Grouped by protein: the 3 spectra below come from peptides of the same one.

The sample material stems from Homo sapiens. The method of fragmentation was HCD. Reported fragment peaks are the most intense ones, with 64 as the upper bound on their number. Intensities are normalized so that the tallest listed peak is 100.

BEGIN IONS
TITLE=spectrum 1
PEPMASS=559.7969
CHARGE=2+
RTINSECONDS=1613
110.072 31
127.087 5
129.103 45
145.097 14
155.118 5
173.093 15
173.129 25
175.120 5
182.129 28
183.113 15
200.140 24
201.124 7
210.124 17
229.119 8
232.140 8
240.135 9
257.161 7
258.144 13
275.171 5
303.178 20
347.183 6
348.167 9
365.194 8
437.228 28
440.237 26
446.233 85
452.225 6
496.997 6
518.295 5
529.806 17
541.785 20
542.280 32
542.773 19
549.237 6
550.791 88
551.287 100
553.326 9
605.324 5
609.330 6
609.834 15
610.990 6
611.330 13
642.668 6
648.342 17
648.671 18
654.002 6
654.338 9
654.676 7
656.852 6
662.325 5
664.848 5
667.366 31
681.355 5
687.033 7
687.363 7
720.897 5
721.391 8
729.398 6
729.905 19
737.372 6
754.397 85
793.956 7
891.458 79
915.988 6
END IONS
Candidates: {"QVHSNLHAGR": "99%"}
Explained peaks: y1 +R = 175.120 | y2 +G = 232.140 | y3 +A = 303.178 | y4 +H = 440.237 | y5 +L = 553.326 | y6 +N = 667.366 | y7 +S = 754.397 | y8 +H = 891.458 | y8^2+ = 446.233 | b3 +QVH = 365.194 | b4 +S = 452.225 | y7-NH3 = 737.372 | y8-H2O^2+ = 437.228 | b2-H2O = 210.124 | b3-H2O = 347.183 | b3-NH3 = 348.167 | b5-NH3 = 549.237 | b6-NH3 = 662.325 | a2 = 200.140 | parent-H2O^2+ = 550.791 | parent-NH3^2+ = 551.287 | Imm-H = 110.072

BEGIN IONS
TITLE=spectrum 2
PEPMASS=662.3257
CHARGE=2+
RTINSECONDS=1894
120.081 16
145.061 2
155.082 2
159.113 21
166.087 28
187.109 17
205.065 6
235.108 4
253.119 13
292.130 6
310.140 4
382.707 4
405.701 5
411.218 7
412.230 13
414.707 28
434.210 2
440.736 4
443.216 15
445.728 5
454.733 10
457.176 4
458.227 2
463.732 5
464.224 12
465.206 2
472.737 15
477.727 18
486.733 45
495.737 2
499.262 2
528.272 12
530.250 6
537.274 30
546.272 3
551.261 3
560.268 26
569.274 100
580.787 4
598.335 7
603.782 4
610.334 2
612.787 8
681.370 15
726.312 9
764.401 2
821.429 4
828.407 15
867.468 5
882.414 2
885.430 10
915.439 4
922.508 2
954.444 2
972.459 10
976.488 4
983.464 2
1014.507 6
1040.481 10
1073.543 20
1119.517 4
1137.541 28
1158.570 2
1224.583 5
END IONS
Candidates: {"VSPGTRPTAM[Oxidation]GSF": "99%"}
Explained peaks: y1 +F = 166.087 | y2 +S = 253.119 | y3 +G = 310.140 | y4 +M[Oxidation] = 457.176 | y7 +PTA = 726.312 | y8 +R = 882.414 | y9 +T = 983.464 | y10 +G = 1040.481 | y11 +P = 1137.541 | y11^2+ = 569.274 | y12 +S = 1224.583 | y12^2+ = 612.787 | b2 +VS = 187.109 | b6 = 598.335 | b9 +PTA = 867.468 | b10 +M[Oxidation] = 1014.507 | b12 +GS = 1158.570 | y2-H2O = 235.108 | y3-H2O = 292.130 | y10-CH4SO = 976.488 | y11-CH4SO = 1073.543 | y11-H2O = 1119.517 | y11-CH4SO^2+ = 537.274 | y11-H2O^2+ = 560.268 | y12-CH4SO^2+ = 580.787 | y12-H2O^2+ = 603.782 | a2 = 159.113 | internal GS = 145.061 | internal PG = 155.082 | internal M[Oxidation]G = 205.065 | internal PGTR = 412.230 | internal PGTRPT = 610.334 | Imm-F = 120.081

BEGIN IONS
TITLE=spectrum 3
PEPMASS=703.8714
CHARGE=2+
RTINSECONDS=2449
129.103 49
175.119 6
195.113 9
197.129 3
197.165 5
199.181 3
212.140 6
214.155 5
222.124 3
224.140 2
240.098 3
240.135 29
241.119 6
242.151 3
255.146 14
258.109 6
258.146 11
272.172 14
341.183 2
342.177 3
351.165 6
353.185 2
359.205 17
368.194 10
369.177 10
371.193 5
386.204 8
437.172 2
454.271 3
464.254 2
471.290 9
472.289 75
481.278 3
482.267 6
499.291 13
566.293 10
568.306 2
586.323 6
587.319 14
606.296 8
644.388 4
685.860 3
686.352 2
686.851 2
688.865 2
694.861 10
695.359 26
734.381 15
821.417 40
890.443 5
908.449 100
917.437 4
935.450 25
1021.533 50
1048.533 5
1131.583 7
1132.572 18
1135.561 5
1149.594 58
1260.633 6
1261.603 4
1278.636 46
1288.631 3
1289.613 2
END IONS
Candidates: {"KEQLSSFDISPR": "99%"}
Explained peaks: y1 +R = 175.119 | y2 +P = 272.172 | y3 +S = 359.205 | y4 +I = 472.289 | y5 +D = 587.319 | y6 +F = 734.381 | y7 +S = 821.417 | y8 +S = 908.449 | y9 +L = 1021.533 | y10 +Q = 1149.594 | y11 +E = 1278.636 | b2 +KE = 258.146 | b3 +Q = 386.204 | b4 +L = 499.291 | b5 +S = 586.323 | b8 +SFD = 935.450 | b9 +I = 1048.533 | b10 +S = 1135.561 | y2-NH3 = 255.146 | y3-NH3 = 342.177 | y8-H2O = 890.443 | y10-H2O = 1131.583 | y10-NH3 = 1132.572 | y10-H2O^2+ = 566.293 | y11-H2O = 1260.633 | y11-NH3 = 1261.603 | b2-H2O = 240.135 | b2-NH3 = 241.119 | b3-H2O = 368.194 | b3-NH3 = 369.177 | b4-H2O = 481.278 | b4-NH3 = 482.267 | b5-H2O = 568.306 | b8-H2O = 917.437 | a4 = 471.290 | parent-H2O^2+ = 694.861 | parent-NH3^2+ = 695.359 | internal QL-CO = 214.155 | internal EQ-H2O = 240.098 | internal QL = 242.151 | internal EQ = 258.109 | internal EQL-H2O = 353.185 | internal EQL = 371.193

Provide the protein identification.
Basic helix-loop-helix ARNT-like protein 2 (BMAL2, Q8WYA1).

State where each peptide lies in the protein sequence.
VSPGTRPTAMGSF (29-41), KEQLSSFDISPR (240-251), QVHSNLHAGR (262-271).

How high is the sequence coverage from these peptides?
6%, that is 35 of 636 residues.